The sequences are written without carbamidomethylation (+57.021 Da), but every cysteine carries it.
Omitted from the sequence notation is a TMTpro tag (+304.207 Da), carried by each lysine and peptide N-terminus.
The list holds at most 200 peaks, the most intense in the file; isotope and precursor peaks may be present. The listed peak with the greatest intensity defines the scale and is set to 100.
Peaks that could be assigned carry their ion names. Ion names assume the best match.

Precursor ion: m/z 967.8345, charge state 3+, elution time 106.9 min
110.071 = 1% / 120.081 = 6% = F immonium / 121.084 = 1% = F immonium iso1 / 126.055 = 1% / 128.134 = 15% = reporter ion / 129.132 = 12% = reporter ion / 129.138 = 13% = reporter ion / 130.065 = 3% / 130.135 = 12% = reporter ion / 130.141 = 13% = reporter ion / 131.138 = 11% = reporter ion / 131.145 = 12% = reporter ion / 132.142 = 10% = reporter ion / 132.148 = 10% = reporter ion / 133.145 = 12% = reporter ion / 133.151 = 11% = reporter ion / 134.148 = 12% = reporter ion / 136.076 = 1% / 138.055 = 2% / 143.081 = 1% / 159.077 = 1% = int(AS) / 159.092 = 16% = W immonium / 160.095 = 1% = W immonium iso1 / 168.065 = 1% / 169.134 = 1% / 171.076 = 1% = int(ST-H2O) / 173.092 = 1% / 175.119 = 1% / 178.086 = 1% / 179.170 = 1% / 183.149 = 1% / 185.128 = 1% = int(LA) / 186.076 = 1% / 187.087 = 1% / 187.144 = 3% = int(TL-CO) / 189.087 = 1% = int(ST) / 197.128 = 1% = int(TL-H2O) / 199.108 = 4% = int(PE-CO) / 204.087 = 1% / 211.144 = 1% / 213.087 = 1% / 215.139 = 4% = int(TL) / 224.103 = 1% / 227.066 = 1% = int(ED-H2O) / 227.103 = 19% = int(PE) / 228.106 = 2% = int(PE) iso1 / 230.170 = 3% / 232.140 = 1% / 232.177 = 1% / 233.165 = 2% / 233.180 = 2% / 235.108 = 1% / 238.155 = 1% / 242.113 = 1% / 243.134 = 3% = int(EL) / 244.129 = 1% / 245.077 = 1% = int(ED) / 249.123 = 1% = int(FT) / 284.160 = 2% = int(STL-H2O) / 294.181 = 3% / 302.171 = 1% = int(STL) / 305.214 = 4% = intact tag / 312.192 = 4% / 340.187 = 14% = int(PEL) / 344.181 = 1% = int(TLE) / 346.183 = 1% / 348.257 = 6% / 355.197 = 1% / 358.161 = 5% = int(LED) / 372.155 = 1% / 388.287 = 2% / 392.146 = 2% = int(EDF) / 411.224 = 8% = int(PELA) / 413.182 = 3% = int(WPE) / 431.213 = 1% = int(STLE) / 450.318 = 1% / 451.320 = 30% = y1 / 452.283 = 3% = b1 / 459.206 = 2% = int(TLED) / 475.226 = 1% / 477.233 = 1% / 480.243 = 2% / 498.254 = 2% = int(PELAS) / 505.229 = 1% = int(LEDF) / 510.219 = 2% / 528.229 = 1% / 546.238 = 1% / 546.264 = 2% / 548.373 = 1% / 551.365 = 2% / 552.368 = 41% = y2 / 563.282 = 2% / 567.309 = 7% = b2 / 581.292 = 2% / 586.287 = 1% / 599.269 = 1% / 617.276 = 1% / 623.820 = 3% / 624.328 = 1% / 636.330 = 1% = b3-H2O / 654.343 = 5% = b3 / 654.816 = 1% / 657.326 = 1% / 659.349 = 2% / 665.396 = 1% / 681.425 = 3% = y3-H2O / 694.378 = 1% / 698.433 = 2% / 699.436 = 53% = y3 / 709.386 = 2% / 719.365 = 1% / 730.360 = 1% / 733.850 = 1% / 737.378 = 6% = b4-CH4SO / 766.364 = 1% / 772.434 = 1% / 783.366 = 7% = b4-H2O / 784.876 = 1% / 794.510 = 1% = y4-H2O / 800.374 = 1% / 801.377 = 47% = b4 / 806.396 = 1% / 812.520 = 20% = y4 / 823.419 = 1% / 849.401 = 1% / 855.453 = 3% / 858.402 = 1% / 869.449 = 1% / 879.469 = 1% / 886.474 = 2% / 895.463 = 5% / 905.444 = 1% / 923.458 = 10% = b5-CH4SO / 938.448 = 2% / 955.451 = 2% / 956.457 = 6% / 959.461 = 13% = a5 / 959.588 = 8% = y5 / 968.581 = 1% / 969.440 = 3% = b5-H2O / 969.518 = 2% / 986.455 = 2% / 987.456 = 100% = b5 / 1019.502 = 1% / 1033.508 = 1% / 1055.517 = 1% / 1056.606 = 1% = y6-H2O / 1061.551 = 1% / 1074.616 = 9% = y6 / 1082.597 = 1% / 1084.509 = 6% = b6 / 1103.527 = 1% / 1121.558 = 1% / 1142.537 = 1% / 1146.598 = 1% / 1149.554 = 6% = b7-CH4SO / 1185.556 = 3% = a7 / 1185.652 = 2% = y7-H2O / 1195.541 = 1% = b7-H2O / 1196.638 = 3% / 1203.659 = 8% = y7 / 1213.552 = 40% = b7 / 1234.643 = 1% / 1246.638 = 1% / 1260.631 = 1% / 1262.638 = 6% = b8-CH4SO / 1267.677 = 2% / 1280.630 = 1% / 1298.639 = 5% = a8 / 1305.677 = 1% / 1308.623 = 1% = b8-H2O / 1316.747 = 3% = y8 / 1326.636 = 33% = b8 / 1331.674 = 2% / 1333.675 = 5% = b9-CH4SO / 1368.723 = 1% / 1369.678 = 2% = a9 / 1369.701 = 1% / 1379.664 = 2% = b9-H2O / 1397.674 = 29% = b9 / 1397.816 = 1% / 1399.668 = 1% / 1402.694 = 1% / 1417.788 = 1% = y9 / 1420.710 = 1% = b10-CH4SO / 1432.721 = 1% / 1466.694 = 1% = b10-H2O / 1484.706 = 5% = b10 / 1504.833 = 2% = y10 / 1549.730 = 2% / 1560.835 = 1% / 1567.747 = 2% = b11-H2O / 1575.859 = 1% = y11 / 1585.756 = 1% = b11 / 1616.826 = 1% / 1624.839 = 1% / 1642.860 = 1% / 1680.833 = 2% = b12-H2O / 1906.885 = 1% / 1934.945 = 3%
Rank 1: FDSM(+15.99)WPELASTLEDFLFTK [99%]
Share of listed intensity explained: 84%
Backbone bonds with an ion: 18 of 18
Taxon: Rattus norvegicus
Neutral mass: 2900.482 Da

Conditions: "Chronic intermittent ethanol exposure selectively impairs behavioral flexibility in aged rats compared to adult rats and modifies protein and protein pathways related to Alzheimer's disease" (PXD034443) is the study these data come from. Species of origin: Rattus norvegicus. For digestion, trypsin was used. Instrument used: Q Exactive HF.